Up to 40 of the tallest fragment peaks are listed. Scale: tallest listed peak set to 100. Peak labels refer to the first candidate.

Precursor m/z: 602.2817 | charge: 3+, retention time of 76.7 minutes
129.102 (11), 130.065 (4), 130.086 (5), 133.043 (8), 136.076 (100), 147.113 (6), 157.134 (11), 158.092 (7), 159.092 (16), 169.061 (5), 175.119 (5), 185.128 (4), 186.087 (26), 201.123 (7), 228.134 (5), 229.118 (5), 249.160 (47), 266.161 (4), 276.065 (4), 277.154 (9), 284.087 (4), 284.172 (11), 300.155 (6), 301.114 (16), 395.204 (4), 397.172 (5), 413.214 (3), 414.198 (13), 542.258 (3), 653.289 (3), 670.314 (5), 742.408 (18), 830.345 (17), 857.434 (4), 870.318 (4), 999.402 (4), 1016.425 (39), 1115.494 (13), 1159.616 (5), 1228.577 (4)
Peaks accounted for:
147.113,y1 +K
284.172,y2 +H
413.214,y3 +E
542.258,y4 +E
670.314,y5 +Q
830.345,y6 +C(+57.02)
1016.425,y7 +W
1115.494,y8 +V
1228.577,y9 +L
277.154,b2 +YL
129.102,y1-H2O
130.086,y1-NH3
266.161,y2-H2O
395.204,y3-H2O
653.289,y5-NH3
999.402,y7-NH3
249.160,a2
158.092,internal-NA-CO
186.087,internal-NA
201.123,internal-DL-CO
228.134,internal-LN
229.118,internal-DL
300.155,internal-ADL
301.114,internal-NAD
414.198,internal-LNAD
133.043,immonium C(cam)
136.076,immonium Y
159.092,immonium W
Suggested sequence: YLNADLVWC(+57.02)QEEHK - confident
Modified residues: carbamidomethylation on C9 | Formula: C80H117N21O25S | Intensity explained: 84% | Bond coverage: 10 of 13 | Protein match: 2-oxoglutarate dehydrogenase complex component E1 (OGDH, A0A8P4FZA4) | Protein positions: 969-982 | Taxon: Dicentrarchus labrax

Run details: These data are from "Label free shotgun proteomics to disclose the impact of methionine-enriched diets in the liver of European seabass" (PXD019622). Species: Dicentrarchus labrax. The sample: material: liver; time: 85 days of feeding. The proteins underwent trypsin digestion. Run on Q Exactive.